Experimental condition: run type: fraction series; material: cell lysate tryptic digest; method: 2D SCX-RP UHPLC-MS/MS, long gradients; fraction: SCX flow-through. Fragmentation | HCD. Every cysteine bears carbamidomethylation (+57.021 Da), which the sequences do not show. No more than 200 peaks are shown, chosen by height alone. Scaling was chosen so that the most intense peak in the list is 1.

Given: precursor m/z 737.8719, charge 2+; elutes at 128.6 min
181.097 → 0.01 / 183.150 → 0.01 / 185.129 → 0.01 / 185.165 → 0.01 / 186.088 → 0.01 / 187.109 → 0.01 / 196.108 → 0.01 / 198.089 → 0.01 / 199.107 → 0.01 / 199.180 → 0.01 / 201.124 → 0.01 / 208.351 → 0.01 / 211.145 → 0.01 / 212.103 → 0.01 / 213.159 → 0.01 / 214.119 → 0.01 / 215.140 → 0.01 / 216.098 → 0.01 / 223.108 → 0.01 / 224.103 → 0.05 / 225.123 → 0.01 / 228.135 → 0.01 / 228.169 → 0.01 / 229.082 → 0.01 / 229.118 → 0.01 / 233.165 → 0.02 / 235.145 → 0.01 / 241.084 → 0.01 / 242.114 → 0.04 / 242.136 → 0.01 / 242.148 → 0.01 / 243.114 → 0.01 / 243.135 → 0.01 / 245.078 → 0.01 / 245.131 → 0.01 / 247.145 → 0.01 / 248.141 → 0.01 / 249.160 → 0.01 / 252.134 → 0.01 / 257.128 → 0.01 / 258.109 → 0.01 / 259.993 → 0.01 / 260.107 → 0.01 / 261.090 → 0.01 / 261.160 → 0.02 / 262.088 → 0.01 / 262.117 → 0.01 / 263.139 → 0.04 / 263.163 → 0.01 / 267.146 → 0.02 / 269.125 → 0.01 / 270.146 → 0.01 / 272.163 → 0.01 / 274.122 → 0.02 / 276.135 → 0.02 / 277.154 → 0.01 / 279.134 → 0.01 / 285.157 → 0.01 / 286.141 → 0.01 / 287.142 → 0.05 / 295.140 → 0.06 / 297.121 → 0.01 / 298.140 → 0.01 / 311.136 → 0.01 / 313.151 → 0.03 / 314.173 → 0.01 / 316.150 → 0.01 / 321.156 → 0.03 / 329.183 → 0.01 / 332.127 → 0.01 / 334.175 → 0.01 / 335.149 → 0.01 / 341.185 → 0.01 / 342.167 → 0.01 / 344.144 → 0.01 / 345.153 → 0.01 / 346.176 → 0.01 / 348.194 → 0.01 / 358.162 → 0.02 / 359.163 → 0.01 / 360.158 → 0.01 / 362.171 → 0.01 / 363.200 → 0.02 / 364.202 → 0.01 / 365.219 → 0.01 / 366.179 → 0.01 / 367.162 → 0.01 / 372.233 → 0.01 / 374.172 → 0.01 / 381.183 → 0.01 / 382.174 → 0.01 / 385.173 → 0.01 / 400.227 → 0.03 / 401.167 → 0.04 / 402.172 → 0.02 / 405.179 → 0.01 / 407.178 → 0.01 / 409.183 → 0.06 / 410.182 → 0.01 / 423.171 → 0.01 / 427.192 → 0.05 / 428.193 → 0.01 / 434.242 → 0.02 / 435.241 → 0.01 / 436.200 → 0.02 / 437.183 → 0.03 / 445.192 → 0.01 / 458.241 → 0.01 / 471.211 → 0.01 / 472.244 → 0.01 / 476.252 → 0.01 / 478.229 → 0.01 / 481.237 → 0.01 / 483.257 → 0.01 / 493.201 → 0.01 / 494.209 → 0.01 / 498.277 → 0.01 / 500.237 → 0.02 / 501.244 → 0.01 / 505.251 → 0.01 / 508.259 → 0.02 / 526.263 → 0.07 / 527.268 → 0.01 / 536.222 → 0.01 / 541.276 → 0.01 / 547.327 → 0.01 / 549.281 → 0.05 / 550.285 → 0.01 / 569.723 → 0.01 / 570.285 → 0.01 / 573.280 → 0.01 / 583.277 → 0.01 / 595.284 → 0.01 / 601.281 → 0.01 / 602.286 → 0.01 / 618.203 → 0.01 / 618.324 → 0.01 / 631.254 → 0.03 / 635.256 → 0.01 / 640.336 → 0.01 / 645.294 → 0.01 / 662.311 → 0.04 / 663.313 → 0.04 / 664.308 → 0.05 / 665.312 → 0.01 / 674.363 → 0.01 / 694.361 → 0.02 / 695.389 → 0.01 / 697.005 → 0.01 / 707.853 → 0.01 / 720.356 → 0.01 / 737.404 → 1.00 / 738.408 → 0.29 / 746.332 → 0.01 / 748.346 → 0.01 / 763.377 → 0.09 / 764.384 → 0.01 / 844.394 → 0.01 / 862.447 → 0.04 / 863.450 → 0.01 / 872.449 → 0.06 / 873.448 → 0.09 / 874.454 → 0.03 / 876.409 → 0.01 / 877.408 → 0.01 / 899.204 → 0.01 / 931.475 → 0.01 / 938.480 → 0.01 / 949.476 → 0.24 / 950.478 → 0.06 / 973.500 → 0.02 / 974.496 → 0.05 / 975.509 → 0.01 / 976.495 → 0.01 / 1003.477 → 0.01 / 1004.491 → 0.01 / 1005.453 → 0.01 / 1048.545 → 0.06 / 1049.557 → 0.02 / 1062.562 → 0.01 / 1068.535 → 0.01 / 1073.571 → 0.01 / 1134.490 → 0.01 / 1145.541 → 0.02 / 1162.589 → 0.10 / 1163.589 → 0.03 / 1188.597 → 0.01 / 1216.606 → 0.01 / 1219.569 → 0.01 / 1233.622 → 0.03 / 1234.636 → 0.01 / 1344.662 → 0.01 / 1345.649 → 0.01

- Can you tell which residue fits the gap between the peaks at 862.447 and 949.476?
  The spacing comes out at 87.029. That corresponds to serine (S), residue mass 87.032.

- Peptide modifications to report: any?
  Yes, the peptide bears carbamylation on the N-terminus.

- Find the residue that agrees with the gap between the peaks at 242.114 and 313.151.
  Measured gap 71.037 versus residue mass 71.037: a match to alanine (A).

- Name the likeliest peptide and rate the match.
  (carb)-PTANVSVVDLTCR 0.99

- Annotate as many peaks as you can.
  {"949.48": "y8", "1162.59": "y10", "763.38": "y6", "526.26": "b5", "295.14": "b3-18", "950.48": "y8 M+1", "409.18": "b4-18", "1048.55": "y9", "549.28": "y4", "664.31": "y5", "224.10": "b2-18", "427.19": "b4", "862.45": "y7", "242.11": "b2", "313.15": "b3", "1233.62": "y11", "1163.59": "y10 M+1", "1049.56": "y9 M+1", "436.20": "y3", "201.12": "int(DL-28)", "764.38": "y6 M+1", "1216.61": "y11-17", "214.12": "a2", "335.15": "y2", "863.45": "y7 M+1", "595.28": "b6-18", "550.29": "y4 M+1", "186.09": "int(AN)", "428.19": "b4 M+1", "1234.64": "y11 M+1", "215.14": "int(LT)", "931.48": "y8-18", "285.16": "a3", "229.12": "int(DL)", "314.17": "int(VVD)", "187.11": "int(VS)", "527.27": "b5 M+1", "573.28": "y10-17^2+", "665.31": "y5 M+1", "262.09": "int(TC)"}

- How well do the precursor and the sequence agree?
  The mass error is +3.2 ppm, as the calculated m/z is 737.8696.

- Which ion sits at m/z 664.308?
  m/z: 664.308 | Ion: y5 | Description: the last 5 residues (DLTCR), charge 1+